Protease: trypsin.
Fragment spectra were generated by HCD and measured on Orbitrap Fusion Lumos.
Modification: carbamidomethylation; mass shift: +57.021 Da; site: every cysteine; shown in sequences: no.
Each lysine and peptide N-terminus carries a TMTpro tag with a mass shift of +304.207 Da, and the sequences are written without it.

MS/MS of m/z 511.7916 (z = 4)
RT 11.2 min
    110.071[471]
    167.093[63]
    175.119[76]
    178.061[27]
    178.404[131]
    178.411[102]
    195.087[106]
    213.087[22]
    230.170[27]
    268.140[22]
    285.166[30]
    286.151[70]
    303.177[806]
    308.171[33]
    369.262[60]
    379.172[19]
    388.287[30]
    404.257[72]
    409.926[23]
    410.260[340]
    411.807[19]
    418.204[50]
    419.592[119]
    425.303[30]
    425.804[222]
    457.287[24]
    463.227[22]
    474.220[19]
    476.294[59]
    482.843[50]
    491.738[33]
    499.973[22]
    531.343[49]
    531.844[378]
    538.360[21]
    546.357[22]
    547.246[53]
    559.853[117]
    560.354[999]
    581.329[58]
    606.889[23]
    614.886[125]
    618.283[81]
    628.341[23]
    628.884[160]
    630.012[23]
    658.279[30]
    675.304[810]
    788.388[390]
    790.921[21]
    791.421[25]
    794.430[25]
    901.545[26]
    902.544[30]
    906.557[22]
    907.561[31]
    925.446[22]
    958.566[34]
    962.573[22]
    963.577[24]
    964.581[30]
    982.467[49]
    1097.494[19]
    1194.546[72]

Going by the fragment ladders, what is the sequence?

The 4+ precursor at m/z 511.7916 corresponds to a neutral mass of 2043.137 Da.

y series, reading in from the C-terminus, initial value water plus a proton (19.018):
y1 175.119: +156.101 = R
y2 303.177: +128.058 = Q
y3 418.204: +115.027 = D
y4 547.246: +129.042 = E
y5 618.283: +71.037 = A
y6 675.304: +57.021 = G
y7 788.388: +113.084 = L/I
y8 925.446: +137.058 = H
y9 982.467: +57.021 = G
y10 1097.494: +115.027 = D
y11 1194.546: +97.052 = P
Remainder from the last y ion to MH+: 849.60 = perhaps K(+304.21) + L/I, after taking off the terminal +304.21 (order unknown)

So far the sequence reads {849.60}PDGHLGAEDQR, with masses in place of the unread parts. Mass does not tell L from I, so L stands for either.

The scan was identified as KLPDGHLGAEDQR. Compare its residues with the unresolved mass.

- [TMTpro]-K[TMTpro]L: calculated 849.593, observed 849.60
Whole peptide: calculated 2043.136 Da, measured 2043.137.

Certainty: 99%
Fragment annotation:
175.12: y1
303.18: y2
418.20: y3
547.25: y4
618.28: y5
675.30: y6
788.39: y7
925.45: y8
463.23: y8(2+)
982.47: y9
491.74: y9(2+)
1097.49: y10
1194.55: y11
369.26: b1(2+)
425.80: b2(2+)
531.84: b4(2+)
560.35: b5(2+)
628.88: b6(2+)
419.59: b6(3+)
457.29: b7(3+)
476.29: b8(3+)
499.97: b9(3+)
581.33: b11(3+)
285.17: y2-18
286.15: y2-17
658.28: y6-17
167.09: int GH-28
195.09: int GH
213.09: int PD
308.17: int GHL
110.07: imm. H